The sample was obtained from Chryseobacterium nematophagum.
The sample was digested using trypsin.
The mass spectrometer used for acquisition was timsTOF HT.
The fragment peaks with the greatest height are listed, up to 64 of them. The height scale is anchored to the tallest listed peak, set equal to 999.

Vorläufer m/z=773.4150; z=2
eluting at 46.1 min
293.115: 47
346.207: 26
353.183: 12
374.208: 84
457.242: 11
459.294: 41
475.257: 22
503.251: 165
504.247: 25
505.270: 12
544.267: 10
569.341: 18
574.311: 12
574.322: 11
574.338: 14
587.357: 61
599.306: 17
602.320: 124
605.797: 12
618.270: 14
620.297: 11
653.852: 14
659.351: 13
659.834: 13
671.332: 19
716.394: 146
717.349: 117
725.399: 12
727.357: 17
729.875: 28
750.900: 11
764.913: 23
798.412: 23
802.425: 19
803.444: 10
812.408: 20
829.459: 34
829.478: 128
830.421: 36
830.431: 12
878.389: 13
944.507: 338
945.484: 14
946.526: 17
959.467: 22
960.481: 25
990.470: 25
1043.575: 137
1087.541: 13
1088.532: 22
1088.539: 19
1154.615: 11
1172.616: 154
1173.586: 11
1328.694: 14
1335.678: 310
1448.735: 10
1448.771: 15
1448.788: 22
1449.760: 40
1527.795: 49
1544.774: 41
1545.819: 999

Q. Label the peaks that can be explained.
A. 1545.82 is precursor, 944.51 is y8, 1335.68 is y11, 503.25 is b4, 1172.62 is y10, 716.39 is y6, 1043.58 is y9, 829.48 is y7, 602.32 is b5, 717.35 is b6, 374.21 is b3, 587.36 is y5, 293.12 is int(YE), 459.29 is y4, 346.21 is y3, 475.26 is a4, 959.47 is b8, 1448.77 is y12, 659.83 is y11-17(2+), 1087.54 is b9, 505.27 is int(LYEV), 830.43 is b7, 1154.62 is y10-18, 574.32 is a5

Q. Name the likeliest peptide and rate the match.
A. PLYEVDIEQLQAK, 99%

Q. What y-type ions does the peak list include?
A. y3, y4, y5, y6, y7, y8, y9, y10, y11 and y12.

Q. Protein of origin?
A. T9SS C-terminal target domain-containing protein (D1631_01045, A0A3M7TCE3), residues 260 to 272 (shared; other genes: 1).

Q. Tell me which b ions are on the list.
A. b3, b4, b5, b6, b7, b8 and b9.